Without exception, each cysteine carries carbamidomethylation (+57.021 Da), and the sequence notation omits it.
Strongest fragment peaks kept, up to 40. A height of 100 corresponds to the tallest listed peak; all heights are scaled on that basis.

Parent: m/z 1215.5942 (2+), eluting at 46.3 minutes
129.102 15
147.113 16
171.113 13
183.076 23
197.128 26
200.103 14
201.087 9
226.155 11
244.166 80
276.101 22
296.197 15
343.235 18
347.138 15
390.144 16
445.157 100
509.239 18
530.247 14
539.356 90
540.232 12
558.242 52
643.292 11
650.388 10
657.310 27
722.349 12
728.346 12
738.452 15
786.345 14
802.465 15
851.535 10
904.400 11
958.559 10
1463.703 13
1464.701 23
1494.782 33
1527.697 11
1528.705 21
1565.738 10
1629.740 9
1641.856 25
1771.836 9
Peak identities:
y1 +K 147.113
y2 +P 244.166
y3 +V 343.235
y5 +PV 539.356
y7 +AQ 738.452
y8 +I 851.535
y15 1494.782
y16 +F 1641.856
b2 +AQ 200.103
b3 +M(ox) 347.138
y1-H2O 129.102
y2-H2O 226.155
y6-NH3 650.388
b2-NH3 183.076
int. PVV 296.197
int. M(ox)QN 390.144
ID: AQM(ox)QNSLFGGDDAVEIAQPVVPK
Probability correct: 90%
Lower-ranked matches: none
Modifications: oxidation on M3
Formula: C105H168N28O36S
Precursor error: -6.5 ppm
Explained intensity: 46%
Bonds covered: 10 of 22
Observed mass: 2429.174 Da
Stretches of unproven order: A1-Q2, Q4-L7, G9-E15, A17-Q18, P19-V20

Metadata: Source species: Prevotella intermedia ATCC 25611 = DSM 20706. Recorded for this sample: strain: ATCC 25611; medium: brain-heart infusion and tryptic soy broth with hemin, vitamin K and cysteine; time: 24 h growth. The proteins underwent trypsin digestion. The measurements were made on Orbitrap Fusion Lumos.